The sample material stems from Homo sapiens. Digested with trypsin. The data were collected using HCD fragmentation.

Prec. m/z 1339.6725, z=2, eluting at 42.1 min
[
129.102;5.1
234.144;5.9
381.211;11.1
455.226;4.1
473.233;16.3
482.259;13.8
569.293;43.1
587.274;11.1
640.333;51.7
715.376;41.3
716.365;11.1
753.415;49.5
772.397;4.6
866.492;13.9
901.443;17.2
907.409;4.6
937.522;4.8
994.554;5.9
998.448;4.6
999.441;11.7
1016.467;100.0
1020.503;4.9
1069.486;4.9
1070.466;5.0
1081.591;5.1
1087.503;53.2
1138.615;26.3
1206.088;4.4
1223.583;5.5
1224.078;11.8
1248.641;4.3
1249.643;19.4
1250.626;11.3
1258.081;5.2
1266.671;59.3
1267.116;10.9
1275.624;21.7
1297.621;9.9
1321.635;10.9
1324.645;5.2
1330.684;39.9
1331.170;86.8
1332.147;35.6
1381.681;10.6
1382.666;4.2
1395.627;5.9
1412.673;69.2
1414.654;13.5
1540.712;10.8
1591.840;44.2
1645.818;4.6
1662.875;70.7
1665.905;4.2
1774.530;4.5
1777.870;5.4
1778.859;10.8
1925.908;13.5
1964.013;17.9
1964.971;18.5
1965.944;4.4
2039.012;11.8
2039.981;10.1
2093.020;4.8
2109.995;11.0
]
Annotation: y1-H2O = 129.102, y2 = 234.144, y3 = 381.211, b4-H2O = 455.226, b4 = 473.233, y4 = 482.259, y5 = 569.293, b5 = 587.274, y6 = 640.333, b6 = 715.376, y7 = 753.415, b7 = 772.397, y8 = 866.492, b8 = 901.443, y9 = 937.522, y10 = 994.554, b9-H2O = 998.448, b9-NH3 = 999.441, b9 = 1016.467, b10-H2O = 1069.486, b10-NH3 = 1070.466, y11 = 1081.591, b10 = 1087.503, y12 = 1138.615, y24-NH3++ = 1223.583, y24-NH3++ isotope = 1224.078, y13-H2O = 1248.641, y13-NH3 = 1249.643, b25-NH3++ = 1258.081, y13 = 1266.671, y25-NH3++ = 1267.116, y25++ = 1275.624, b12 = 1297.621, parent-H2O++ = 1330.684, parent-NH3++ = 1331.170, y14 = 1381.681, b13-NH3 = 1395.627, b13 = 1412.673, b14 = 1540.712, y16 = 1591.840, y17-NH3 = 1645.818, y17 = 1662.875, y18 = 1777.870, y18 isotope = 1778.859, b19 = 1925.908, b20 = 2039.012, b21-NH3 = 2093.020
Candidate peptides:
  KSQENKGEDAPLDQGSGAILASTFSK - secure, 99%
PTMs: none | Formula: C113H184N32O43 | Calculated monoisotopic mass: 2677.3195 Da | Intensity explained: 86% | Cleavages seen: 21 of 25 | From protein: tRNA (guanine-N(7)-)-methyltransferase non-catalytic subunit WDR4 (WDR4, P57081)